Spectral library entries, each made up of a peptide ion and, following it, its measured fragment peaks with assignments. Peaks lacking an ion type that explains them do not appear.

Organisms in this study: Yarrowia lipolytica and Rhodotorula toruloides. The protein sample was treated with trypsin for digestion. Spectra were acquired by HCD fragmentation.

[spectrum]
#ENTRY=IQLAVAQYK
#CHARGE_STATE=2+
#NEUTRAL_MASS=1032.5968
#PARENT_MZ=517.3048
|m/z (Th)|INTENSITY|ion|
|---|---|---|
|129.101|5|y1-H2O|
|136.074|7|imm Y|
|147.112|5|y1|
|225.122|13|b2-NH3|
|242.149|53|b2|
|310.175|7|y2|
|313.185|11|int. QLA|
|355.234|9|b3|
|460.765|5|y8 2+|
|509.271|16|y4|
|608.340|13|y5|
|679.375|34|y6|
|792.460|100|y7|
|903.491|12|y8-NH3|
|920.515|13|y8|
Certainty: confident, 99%

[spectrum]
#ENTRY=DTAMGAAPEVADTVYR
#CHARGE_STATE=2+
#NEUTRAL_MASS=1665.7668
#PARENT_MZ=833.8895
|m/z (Th)|INTENSITY|ion|
|---|---|---|
|175.118|3|y1|
|199.070|5|b2-H2O|
|217.081|3|b2|
|260.105|5|int. AMG|
|270.107|19|b3-H2O|
|288.118|8|b3|
|331.142|2|int. AMGA|
|476.181|3|b5|
|525.264|6|y9 2+|
|529.205|6|b6-H2O|
|538.299|7|y4|
|547.216|8|b6|
|600.246|7|b7-H2O|
|618.255|7|b7|
|724.363|4|y6|
|823.435|5|y7|
|952.477|2|y8|
|1049.525|100|y9|
|1120.563|32|y10|
|1191.596|9|y11|
|1248.620|33|y12|
|1379.661|5|y13|
Certainty: confident, 99%